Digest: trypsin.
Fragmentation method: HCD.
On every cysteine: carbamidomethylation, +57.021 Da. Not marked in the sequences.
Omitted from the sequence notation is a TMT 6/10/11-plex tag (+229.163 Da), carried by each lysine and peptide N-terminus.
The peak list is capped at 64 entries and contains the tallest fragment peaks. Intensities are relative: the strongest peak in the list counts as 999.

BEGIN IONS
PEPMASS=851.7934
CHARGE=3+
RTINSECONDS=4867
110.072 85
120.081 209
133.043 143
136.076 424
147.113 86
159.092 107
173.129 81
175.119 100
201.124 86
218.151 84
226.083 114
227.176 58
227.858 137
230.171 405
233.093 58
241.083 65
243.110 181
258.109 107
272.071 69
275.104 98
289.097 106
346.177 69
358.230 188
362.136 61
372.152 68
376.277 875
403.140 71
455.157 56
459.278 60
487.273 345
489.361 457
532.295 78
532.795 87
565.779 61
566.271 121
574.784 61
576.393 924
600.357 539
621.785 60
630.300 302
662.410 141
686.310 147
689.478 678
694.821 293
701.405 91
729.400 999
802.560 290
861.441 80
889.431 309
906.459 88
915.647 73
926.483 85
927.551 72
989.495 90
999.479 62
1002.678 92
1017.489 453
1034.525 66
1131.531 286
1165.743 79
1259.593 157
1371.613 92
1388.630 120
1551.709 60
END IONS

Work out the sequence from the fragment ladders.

With a charge of 3+, the precursor at m/z 851.7934 amounts to 2552.358 Da as a neutral molecule.

y ladder (C-terminus first), start = water + proton (19.018):
y1 376.277: +357.259 = K(+229.16)
y2 489.361: +113.084 = L/I
y3 576.393: +87.032 = S
y4 689.478: +113.085 = L/I
y5 802.560: +113.082 = L/I
y6 915.647: +113.087 = L/I
y7 1002.678: +87.031 = S
y8 1165.743: +163.065 = Y
From: last y ion; to: whole peptide (MH+); difference: 1387.62 = a stretch that the mass alone does not identify

b series | from N-terminus | start H+ (1.007):
b1 358.230: +357.223 = Q with the terminal +229.16
b2 487.273: +129.043 = E
b3 600.357: +113.084 = L/I
b4 729.400: +129.043 = E
b5 889.431: +160.031 = C(+57.02)
b6 1017.489: +128.058 = Q
b7 1131.531: +114.042 = N
b8 1259.593: +128.062 = Q
b9 1388.630: +129.037 = E
b10 1551.709: +163.079 = Y

We match the spectrum to QEIECQNQEYSLLLSIK, calculated mass 2552.356 Da. Note that the steps do not separate L from I.

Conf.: high
Labelled peaks: immonium C(cam) (133.04), immonium Y (136.08), int SL-28 (173.13), int SL (201.12), int LL (227.18), whole tag (230.17), int QN (243.11), int QE (258.11), int CQ (289.10), b1 (358.23), int NQE (372.15), y1 (376.28), int CQN (403.14), a2 (459.28), b2 (487.27), y2 (489.36), y3 (576.39), b3 (600.36), y4 (689.48), a4 (701.41), b4 (729.40), y5 (802.56), a5 (861.44), b5 (889.43), y6 (915.65), a6 (989.50), b6-18 (999.48), y7 (1002.68), b6 (1017.49), b7 (1131.53), y8 (1165.74), b8 (1259.59), b9-17 (1371.61), b9 (1388.63), b10 (1551.71)